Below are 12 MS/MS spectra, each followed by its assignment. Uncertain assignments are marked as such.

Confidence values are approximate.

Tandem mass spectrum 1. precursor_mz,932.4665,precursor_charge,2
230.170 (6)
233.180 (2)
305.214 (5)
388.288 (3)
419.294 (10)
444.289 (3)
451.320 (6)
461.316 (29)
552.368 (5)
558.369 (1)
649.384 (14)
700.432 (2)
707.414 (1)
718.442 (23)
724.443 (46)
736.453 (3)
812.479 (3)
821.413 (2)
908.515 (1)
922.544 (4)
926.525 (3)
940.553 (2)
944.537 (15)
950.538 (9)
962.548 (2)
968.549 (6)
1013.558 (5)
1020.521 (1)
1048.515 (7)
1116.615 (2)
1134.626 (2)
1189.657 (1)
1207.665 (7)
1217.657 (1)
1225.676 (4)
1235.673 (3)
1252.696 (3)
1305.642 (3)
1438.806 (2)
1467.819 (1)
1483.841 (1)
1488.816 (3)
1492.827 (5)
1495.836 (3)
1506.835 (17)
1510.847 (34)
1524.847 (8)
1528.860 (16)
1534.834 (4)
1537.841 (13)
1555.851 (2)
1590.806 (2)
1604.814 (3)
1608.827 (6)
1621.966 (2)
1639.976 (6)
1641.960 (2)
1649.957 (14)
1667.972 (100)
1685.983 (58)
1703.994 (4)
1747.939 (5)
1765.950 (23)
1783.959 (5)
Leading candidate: (tmtpro)-RPPS(ph)PEPS(ph)TK(tmtpro) (0.95)
Share of listed intensity explained: 26%
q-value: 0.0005
Protein match: Spectrin beta chain, non-erythrocytic 1 (SPTBN1, Q01082)
Order not shown by the fragments: P3-E6, P7-S8
Ion assignments: b4-H3PO4+ = 724.443; b1+ = 461.316; y4-H3PO4+ = 718.442; y6-H3PO4+ = 944.537; b6-H3PO4+ = 950.538; b6+ = 1048.515; y1+ = 451.320; y2+ = 552.368; whole tag = 305.214; y9-H3PO4+ = 1305.642; a6+ = 1020.521; b2+ = 558.369

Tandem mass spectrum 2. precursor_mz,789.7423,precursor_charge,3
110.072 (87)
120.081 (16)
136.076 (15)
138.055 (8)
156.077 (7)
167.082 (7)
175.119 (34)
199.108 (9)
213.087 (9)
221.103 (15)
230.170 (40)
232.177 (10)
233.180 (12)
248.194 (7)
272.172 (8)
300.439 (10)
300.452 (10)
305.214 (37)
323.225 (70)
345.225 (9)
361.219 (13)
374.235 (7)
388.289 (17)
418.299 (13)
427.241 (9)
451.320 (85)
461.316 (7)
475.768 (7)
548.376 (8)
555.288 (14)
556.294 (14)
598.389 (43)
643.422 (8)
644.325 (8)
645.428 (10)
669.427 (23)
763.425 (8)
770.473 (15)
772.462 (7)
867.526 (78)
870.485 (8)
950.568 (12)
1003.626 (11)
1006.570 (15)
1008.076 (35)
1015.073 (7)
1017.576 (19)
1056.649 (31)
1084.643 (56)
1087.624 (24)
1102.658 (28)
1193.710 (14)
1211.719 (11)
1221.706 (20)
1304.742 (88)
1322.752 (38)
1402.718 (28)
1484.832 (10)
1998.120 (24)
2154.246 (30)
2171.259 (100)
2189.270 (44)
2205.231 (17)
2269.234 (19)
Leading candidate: (tmtpro)-RLS(ph)EQLAHT(ph)PTAFK(tmtpro) (0.99)
Share of listed intensity explained: 37%
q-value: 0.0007
Protein match: Phosphatidylinositol 4-kinase beta (PI4KB, Q9UBF8)
Order not shown by the fragments: L2-L6, A7-T9
Ion assignments: H immonium = 110.072; y1+ = 451.320; y5+ = 867.526; b7-H3PO4+ = 1084.643; y2+ = 598.389; whole tag = 305.214; b9-H3PO4+ = 1402.718; y7-H3PO4+ = 1087.624; y3+ = 669.427; b8-H3PO4+ = 1221.706; F immonium = 120.081; y4+ = 770.473; b6++ = 556.294; y6-H3PO4+ = 950.568; b3-H3PO4+ = 643.422; b4-H3PO4+ = 772.462; b1+ = 461.316

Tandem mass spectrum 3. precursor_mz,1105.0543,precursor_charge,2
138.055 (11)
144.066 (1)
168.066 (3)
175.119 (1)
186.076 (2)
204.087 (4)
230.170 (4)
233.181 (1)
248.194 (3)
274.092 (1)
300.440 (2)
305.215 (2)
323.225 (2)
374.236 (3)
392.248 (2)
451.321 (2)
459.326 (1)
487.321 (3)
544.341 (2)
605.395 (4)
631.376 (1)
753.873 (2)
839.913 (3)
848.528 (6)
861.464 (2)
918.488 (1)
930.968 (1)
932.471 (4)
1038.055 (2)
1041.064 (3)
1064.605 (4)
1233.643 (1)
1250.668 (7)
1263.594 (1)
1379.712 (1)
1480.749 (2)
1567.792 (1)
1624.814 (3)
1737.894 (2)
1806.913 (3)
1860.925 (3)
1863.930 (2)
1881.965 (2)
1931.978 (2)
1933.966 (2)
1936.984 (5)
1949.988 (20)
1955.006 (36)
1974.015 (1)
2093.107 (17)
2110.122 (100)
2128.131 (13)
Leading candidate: (tmtpro)-S(ph)LGSTEGESESRPGK(tmtpro) (0.90)
Share of listed intensity explained: 15%
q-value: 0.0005
Protein match: Regulator of G-protein signaling 14 (RGS14, O43566)
Order not shown by the fragments: G7-E8, S9-E10, S11-R12, P13-G14
Ion assignments: y9+ = 1250.668; y5+ = 848.528; y3+ = 605.395; y7+ = 1064.605; y13+ = 1624.814; b2-H3PO4+ = 487.321; whole tag = 305.215; y11+ = 1480.749; y1+ = 451.321; b6-H3PO4+ = 861.464; y14+ = 1737.894; b12-H3PO4++ = 753.873; b3-H3PO4+ = 544.341; b4-H3PO4+ = 631.376; b7-H3PO4+ = 918.488; y12+ = 1567.792; b10-H3PO4+ = 1263.594; y9-NH3+ = 1233.643; y10+ = 1379.712

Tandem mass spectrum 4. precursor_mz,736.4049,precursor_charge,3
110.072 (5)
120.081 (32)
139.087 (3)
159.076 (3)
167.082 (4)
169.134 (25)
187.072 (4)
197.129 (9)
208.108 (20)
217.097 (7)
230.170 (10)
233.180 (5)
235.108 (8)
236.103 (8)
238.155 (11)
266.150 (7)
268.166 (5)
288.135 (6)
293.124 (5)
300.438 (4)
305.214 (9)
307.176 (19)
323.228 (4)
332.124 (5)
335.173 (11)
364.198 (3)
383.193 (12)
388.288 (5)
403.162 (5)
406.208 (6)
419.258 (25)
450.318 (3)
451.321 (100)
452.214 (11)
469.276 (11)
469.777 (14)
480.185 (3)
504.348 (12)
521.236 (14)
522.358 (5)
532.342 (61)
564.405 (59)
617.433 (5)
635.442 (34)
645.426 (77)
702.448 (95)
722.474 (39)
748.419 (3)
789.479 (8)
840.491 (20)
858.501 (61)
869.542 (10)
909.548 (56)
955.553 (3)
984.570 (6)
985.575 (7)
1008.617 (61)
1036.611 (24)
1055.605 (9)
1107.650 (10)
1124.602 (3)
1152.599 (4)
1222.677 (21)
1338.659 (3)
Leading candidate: (tmtpro)-NIIGSS(ph)PVADFSAIK(tmtpro) (0.98)
Share of listed intensity explained: 65%
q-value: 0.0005
Protein match: Epidermal growth factor receptor substrate 15 (EPS15, P42566)
Order not shown by the fragments: S6-V8
Ion assignments: y1+ = 451.321; b4+ = 702.448; b3+ = 645.426; b2+ = 532.342; b6-H3PO4+ = 858.501; y2+ = 564.405; y4+ = 722.474; y3+ = 635.442; F immonium = 120.081; internal-PV-CO = 169.134; b1+ = 419.258; internal-PVAD = 383.193; a2+ = 504.348; y5+ = 869.542; internal-PV = 197.129; whole tag = 305.214; y7+ = 1055.605; b5+ = 789.479; internal-FS = 235.108; internal-FS-H2O = 217.097; y6+ isotope = 985.575; y6+ = 984.570; a3+ = 617.433; internal-PVA = 268.166; internal-AD = 187.072; b8+ = 1152.599; a8+ = 1124.602; internal-SA = 159.076; b10+ = 1338.659; b7-H3PO4+ = 955.553

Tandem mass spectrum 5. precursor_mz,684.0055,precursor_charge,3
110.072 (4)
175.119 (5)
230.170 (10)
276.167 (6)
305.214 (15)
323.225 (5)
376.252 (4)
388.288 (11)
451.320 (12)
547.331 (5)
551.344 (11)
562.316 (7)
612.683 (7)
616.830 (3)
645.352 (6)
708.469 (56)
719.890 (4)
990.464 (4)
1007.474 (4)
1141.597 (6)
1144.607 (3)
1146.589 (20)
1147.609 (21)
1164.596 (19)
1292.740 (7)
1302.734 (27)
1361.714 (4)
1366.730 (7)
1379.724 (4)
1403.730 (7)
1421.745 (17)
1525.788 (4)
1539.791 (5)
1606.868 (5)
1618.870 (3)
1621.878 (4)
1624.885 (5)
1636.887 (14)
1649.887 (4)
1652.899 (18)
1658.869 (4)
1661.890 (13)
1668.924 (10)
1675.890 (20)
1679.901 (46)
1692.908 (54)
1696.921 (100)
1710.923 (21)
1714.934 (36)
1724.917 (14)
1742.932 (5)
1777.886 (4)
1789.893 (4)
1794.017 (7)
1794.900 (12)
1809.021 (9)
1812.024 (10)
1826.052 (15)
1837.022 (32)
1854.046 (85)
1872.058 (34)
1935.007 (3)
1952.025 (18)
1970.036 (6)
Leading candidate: (tmtpro)-AGET(ph)RFT(ph)DTRK(tmtpro) (0.85)
Share of listed intensity explained: 11%
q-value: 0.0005
Protein match: Elongation factor 2 (EEF2, P13639)
Order not shown by the fragments: G2-E3, T4-D8, T9-R10
Ion assignments: y3+ = 708.469; whole tag = 305.214; y1+ = 451.320; b3+ = 562.316; b4-H3PO4+ = 645.352; b1+ = 376.252

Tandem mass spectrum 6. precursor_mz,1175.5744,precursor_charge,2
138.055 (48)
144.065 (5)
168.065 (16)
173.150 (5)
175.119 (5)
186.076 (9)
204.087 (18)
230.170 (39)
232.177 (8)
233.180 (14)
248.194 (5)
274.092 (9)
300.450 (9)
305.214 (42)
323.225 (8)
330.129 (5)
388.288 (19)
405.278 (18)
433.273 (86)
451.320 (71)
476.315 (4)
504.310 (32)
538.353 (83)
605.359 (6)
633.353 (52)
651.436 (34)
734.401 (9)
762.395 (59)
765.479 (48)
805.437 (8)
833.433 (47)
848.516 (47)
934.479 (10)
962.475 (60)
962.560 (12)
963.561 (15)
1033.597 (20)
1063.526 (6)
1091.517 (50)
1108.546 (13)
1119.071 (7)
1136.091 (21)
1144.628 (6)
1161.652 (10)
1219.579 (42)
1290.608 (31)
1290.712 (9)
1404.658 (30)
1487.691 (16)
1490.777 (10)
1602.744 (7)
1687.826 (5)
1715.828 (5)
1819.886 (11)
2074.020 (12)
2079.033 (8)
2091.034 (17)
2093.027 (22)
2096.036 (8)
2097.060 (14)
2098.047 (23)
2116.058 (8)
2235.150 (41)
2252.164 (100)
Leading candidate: (tmtpro)-QAEEAEEQANT(ph)NLSK(tmtpro) (0.99)
Share of listed intensity explained: 63%
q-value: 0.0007
Order not shown by the fragments: none
Ion assignments: b1+ = 433.273; y2+ = 538.353; y1+ = 451.320; b6+ = 962.475; b4+ = 762.395; b3+ = 633.353; b7+ = 1091.517; y4+ = 765.479; y5-H3PO4+ = 848.516; b5+ = 833.433; whole tag = 305.214; b8+ = 1219.579; y3+ = 651.436; b2+ = 504.310; b9+ = 1290.608; b10+ = 1404.658; y7-H3PO4+ = 1033.597; a1+ = 405.278; b11-H3PO4+ = 1487.691; y6-H3PO4+ = 962.560; y14-H3PO4+ = 1819.886; a6+ = 934.479; y8-H3PO4+ = 1161.652; y11-H3PO4+ = 1490.777; a4+ = 734.401; a5+ = 805.437; a7+ = 1063.526; a3+ = 605.359; internal-AEE = 330.129; a2+ = 476.315

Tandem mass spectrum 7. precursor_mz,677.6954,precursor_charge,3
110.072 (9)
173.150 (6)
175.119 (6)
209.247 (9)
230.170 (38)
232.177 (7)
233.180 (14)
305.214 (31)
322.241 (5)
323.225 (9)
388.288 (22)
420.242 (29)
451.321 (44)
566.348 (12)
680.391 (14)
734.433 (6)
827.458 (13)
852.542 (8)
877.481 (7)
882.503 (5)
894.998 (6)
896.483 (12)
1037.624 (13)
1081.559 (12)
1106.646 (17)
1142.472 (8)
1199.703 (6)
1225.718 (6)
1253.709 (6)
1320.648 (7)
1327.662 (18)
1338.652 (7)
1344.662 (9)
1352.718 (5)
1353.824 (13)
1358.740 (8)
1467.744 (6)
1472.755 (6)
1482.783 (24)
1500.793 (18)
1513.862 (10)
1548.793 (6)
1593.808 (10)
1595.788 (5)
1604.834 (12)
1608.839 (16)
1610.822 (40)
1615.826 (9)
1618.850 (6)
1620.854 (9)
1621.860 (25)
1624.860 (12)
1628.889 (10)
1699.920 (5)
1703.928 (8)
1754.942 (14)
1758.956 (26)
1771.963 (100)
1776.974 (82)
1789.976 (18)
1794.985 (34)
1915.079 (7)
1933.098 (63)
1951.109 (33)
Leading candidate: (tmtpro)-DK(tmtpro)GQS(ph)FNDK(tmtpro) (0.99)
Share of listed intensity explained: 23%
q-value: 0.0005
Protein match: Isoform 2 of Disks large homolog 1 (DLG1, Q12959-2)
Order not shown by the fragments: G3-Q4
Ion assignments: y1+ = 451.321; whole tag = 305.214; b1+ = 420.242; b8-H3PO4+ = 1482.783; b5-H3PO4+ = 1106.646; y3+ = 680.391; y4+ = 827.458; b4+ = 1037.624; y7-H3PO4+ = 1081.559; y5-H3PO4+ = 896.483; y2+ = 566.348; y8-H3PO4+ = 1513.862; b2+ = 852.542; b6-H3PO4+ = 1253.709

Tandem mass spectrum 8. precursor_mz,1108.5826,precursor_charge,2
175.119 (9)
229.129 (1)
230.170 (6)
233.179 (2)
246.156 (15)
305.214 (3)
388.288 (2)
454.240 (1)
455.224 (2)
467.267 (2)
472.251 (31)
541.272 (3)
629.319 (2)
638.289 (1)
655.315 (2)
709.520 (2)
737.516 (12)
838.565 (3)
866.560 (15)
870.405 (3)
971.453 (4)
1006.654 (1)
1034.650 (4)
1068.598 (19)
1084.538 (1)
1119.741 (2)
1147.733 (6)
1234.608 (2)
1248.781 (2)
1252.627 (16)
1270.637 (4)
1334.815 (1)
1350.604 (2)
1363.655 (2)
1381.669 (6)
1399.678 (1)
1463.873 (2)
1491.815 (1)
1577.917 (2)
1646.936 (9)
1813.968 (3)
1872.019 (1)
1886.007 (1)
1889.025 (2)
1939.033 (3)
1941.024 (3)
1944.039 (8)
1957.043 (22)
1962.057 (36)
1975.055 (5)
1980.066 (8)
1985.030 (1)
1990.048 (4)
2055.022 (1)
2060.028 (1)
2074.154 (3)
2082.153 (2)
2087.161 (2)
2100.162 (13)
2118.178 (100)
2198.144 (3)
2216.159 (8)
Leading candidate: (tmtpro)-K(tmtpro)EPAITSQNS(ph)PEAR (0.99)
Share of listed intensity explained: 38%
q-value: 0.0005
Protein match: Transcription elongation factor A protein 1 (TCEA1, P23193)
Order not shown by the fragments: P3-A4, S7-Q8, P11-E12
Ion assignments: y4+ = 472.251; y12-H3PO4+ = 1252.627; b2+ = 866.560; y2+ = 246.156; b1+ = 737.516; y1+ = 175.119; b10-H3PO4+ = 1646.936; precursor+ = 2216.159; y13-H3PO4+ = 1381.669; b5+ = 1147.733; b4+ = 1034.650; y9-H3PO4+ = 971.453; a2+ = 838.565; whole tag = 305.214; y5-H3PO4+ = 541.272; y8-H3PO4+ = 870.405; b6+ = 1248.781; y6-H3PO4+ = 655.315; a1+ = 709.520; b9+ = 1577.917; y4-NH3+ = 455.224; y12+ = 1350.604; b8+ = 1463.873; a5+ = 1119.741; a4+ = 1006.654; y10-H3PO4+ = 1084.538; y2-NH3+ = 229.129; y4-H2O+ = 454.240

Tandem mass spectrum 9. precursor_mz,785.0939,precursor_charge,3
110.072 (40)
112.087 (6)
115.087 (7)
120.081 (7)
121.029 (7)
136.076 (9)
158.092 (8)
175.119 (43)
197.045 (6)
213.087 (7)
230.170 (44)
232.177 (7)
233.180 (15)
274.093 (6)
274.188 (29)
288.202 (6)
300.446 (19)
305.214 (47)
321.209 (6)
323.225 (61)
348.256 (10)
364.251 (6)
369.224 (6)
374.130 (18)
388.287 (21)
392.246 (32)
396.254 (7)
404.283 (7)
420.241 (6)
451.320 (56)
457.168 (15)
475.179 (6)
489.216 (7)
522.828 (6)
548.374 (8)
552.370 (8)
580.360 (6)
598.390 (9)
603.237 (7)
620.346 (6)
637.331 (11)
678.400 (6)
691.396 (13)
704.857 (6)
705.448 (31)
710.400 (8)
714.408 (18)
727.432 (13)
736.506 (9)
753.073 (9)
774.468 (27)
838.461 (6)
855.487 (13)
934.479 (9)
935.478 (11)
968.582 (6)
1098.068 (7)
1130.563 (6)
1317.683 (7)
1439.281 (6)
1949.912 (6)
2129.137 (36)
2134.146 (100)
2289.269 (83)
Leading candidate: (tmtpro)-SLGEQDQM(ox)TLRPPEK(tmtpro) (0.90)
Share of listed intensity explained: 21%
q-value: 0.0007
Protein match: Nestin (NES, P48681)
Order not shown by the fragments: L2-E4, Q5-D6, Q7-R11
Ion assignments: y1+ = 451.320; whole tag = 305.214; b1+ = 392.246; y4+ = 774.468; b4+ = 691.396; b6+ isotope = 935.478; b6+ = 934.479; y9++ = 710.400; R-NH3 immonium = 112.087; y9-CH4SO++ = 678.400; y2+ = 580.360; a1+ = 364.251

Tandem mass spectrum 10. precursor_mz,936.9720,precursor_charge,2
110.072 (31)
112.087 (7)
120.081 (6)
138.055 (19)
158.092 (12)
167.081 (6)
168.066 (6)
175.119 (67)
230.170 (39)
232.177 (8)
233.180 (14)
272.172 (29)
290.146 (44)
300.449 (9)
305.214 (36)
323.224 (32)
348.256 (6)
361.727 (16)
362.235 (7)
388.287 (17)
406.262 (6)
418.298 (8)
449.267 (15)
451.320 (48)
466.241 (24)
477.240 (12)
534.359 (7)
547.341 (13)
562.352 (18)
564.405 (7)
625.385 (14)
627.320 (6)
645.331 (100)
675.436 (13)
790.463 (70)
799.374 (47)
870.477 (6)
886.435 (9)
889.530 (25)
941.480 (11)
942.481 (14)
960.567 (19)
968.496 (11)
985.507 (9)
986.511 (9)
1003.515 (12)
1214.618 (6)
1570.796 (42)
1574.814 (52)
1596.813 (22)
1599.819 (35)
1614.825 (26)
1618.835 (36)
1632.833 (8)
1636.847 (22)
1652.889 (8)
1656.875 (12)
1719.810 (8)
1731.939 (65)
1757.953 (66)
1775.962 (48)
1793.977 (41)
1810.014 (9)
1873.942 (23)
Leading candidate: (tmtpro)-GSLLDVATS(ph)PAGTSGR (0.95) or (tmtpro)-GSLLDVAT(ph)SPAGTSGR (0.05)
Positional isomers that this scan does not fully resolve.
Share of listed intensity explained: 30%
Protein match: Cardiac-enriched FHL2-interacting protein (CEFIP, Q711Q0)
Order not shown by the fragments: T8-S9, P10-A11, G12-G15
Ion assignments, assuming the first: y7+ = 645.331; b5+ = 790.463; y1+ = 175.119; whole tag = 305.214; b6+ = 889.530; b7+ = 960.567; b3+ = 562.352; b2+ = 449.267; b4+ = 675.436; y5+ = 477.240; y1-NH3+ = 158.092; y10-H3PO4+ = 886.435; y11-H3PO4+ isotope = 986.511; y11-H3PO4+ = 985.507; R-NH3 immonium = 112.087; a3+ = 534.359; b1+ = 362.235; y7-H2O+ = 627.320

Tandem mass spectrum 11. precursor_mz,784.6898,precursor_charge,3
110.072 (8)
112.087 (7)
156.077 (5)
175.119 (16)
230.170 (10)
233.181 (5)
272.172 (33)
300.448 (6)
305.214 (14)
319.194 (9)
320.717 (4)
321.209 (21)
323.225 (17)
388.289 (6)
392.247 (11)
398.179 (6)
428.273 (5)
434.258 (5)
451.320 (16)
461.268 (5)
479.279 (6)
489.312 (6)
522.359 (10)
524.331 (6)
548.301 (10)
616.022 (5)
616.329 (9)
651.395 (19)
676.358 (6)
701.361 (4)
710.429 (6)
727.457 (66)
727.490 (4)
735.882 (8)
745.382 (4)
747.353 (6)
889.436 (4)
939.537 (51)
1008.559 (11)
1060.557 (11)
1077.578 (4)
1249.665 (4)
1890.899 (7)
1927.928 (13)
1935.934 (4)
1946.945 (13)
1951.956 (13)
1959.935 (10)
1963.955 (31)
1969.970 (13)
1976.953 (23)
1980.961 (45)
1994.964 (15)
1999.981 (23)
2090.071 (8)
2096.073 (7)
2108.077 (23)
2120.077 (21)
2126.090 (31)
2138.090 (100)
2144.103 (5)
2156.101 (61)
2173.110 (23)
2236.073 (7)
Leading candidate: (tmtpro)-SSS(ph)QSGSGPSS(ph)PDSVLRPR (0.75) or (tmtpro)-SSSQS(ph)GSGPSS(ph)PDSVLRPR (0.10)
Positional isomers that this scan does not fully resolve.
Protein match: Leucine-rich repeat and calponin homology domain-containing protein 4 (LRCH4, O75427)
Ion assignments, assuming the first: y6+ = 727.457; y8+ = 939.537; y2+ = 272.172; y1+ = 175.119; whole tag = 305.214; y9-H3PO4+ = 1008.559; b1+ = 392.247; b3-H3PO4+ = 548.301; R-NH3 immonium = 112.087; b4-H3PO4+ = 676.358; y4-NH3+ = 524.331; y6-NH3+ = 710.429; b2+ = 479.279; b2-H2O+ = 461.268; y3+ = 428.273; y12-H3PO4+ = 1249.665; y5++ = 320.717

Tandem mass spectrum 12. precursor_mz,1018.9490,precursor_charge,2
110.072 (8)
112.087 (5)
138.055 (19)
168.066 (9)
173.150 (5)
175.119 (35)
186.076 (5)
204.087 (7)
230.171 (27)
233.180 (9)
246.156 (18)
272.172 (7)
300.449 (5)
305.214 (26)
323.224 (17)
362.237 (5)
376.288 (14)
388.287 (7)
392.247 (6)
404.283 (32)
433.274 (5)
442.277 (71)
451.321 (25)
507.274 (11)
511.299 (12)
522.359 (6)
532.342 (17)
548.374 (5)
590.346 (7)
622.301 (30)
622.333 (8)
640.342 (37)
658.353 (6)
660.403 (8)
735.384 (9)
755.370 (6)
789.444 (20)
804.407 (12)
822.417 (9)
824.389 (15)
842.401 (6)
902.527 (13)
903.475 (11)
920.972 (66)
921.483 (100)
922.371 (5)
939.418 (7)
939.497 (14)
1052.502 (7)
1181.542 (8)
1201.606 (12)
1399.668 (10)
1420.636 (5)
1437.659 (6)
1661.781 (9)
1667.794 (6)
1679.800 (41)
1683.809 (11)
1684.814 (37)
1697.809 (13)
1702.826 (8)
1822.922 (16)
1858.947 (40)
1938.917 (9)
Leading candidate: (tmtpro)-VQQEIDS(ph)DES(ph)PVAR (0.99)
Share of listed intensity explained: 32%
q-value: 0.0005
Protein match: Actin remodeling regulator NHS (NHS, Q6T4R5)
Order not shown by the fragments: D6-S10, P11-V12
Ion assignments: y4+ = 442.277; y6-H3PO4+ = 640.342; y1+ = 175.119; b1+ = 404.283; whole tag = 305.214; b4+ = 789.444; y2+ = 246.156; b2+ = 532.342; a1+ = 376.288; b5+ = 902.527; b8-H3PO4+ = 1201.606; y5-H3PO4+ = 511.299; b3+ = 660.403; y7-H3PO4+ = 755.370; y8-H3PO4+ = 922.371; R-NH3 immonium = 112.087

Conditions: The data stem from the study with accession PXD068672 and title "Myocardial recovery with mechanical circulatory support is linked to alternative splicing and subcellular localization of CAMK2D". Origin (species): Homo sapiens. The study looks for molecular signatures of myocardial recovery after left ventricular assist device (LVAD) support in heart failure. Paired pre- and post-LVAD left ventricular samples from responders and non-responders, plus non-failing control hearts, were profiled by TMTpro quantitative proteomics and phosphoproteomics. Digest: trypsin. Instrument = Q Exactive HF-X. These are deconvoluted peaks, so an ion of higher charge, the precursor included, can appear at its 1+ m/z.